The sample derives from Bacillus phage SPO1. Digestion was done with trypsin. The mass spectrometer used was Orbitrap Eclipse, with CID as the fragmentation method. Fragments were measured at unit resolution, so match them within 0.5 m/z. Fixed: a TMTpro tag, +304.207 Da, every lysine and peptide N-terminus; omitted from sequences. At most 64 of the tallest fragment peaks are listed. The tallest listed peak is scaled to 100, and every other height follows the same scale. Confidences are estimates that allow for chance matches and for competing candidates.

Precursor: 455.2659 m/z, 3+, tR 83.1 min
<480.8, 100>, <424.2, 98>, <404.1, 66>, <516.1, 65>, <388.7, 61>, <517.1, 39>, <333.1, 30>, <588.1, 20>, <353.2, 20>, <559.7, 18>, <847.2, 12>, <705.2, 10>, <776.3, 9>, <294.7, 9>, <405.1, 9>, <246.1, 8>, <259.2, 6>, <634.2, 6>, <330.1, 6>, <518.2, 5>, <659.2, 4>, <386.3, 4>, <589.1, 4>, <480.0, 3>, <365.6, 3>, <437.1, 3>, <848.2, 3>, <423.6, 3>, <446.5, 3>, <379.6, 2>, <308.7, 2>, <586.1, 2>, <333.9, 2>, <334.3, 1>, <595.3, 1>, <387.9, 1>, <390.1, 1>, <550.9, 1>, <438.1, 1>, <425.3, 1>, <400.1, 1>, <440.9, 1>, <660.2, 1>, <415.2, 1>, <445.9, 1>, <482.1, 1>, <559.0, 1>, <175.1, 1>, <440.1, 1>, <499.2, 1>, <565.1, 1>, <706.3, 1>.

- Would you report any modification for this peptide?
  No modifications to list.

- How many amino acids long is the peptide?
  Number of residues: 11.

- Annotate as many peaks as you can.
  480.8 [y10^2 or b7^2], 424.2 [b6^2], 404.1 [y4 or b1], 516.1 [b8^2], 388.7 [b5^2], 333.1 [y3], 588.1 [y6], 353.2 [b4^2], 559.7 [b9^2], 847.2 [b6], 705.2 [b4], 776.3 [b5], 294.7 [y6^2], 246.1 [y2], 259.2 [y5^2], 634.2 [b3], 330.1 [y7^2], 659.2 [y7], 589.1 [y6 isotope], 365.6 [y8^2], 848.2 [b6 isotope], 660.2 [y7 isotope], 706.3 [b4 isotope]

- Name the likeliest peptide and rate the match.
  {"VTEAAALASAR": "99%"}

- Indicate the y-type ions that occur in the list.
  y2, y3, y5, y6, y7 and y8.

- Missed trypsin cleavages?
  No site was missed.